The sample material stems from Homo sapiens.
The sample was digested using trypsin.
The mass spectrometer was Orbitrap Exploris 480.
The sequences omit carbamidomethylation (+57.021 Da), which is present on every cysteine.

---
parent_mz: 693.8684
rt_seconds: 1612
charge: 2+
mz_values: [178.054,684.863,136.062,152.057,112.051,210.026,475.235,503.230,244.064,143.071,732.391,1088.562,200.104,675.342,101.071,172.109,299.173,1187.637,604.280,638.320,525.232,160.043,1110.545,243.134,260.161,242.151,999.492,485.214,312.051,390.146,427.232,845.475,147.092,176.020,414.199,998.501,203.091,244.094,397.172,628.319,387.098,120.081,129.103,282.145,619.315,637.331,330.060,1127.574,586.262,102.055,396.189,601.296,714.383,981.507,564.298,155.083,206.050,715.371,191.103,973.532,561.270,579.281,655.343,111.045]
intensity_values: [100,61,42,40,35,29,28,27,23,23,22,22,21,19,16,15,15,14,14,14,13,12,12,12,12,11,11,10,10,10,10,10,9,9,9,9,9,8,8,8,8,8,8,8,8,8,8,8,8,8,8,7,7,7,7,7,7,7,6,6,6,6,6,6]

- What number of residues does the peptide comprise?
  Its length is 12 residues.

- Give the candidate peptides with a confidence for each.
  QAVDQIKSQEQL
Estimated confidence: 0.99

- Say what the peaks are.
  101.071,a1
102.055,imm E
172.109,a2
200.104,b2
242.151,y2-H2O
243.134,y2-NH3
260.161,y2
282.145,b3-NH3
299.173,b3
396.189,b4-H2O
397.172,b4-NH3
414.199,b4
525.232,b5-NH3
619.315,b11-H2O^2
628.319,b11^2
637.331,b6-H2O
638.320,b6-NH3
655.343,b6
684.863,precursor-H2O^2
714.383,y6-H2O
715.371,y6-NH3
732.391,y6
845.475,y7
973.532,y8
981.507,b9-NH3
1088.562,y9
1110.545,b10-NH3
1127.574,b10
1187.637,y10

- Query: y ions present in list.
  y2, y6, y7, y8, y9 and y10.

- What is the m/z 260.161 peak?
  The m/z 260.161 peak is y2, meaning the last 2 residues (QL), charge 1+.

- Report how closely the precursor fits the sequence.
  The deviation from the calculated m/z of 693.8648 is +5.2 ppm.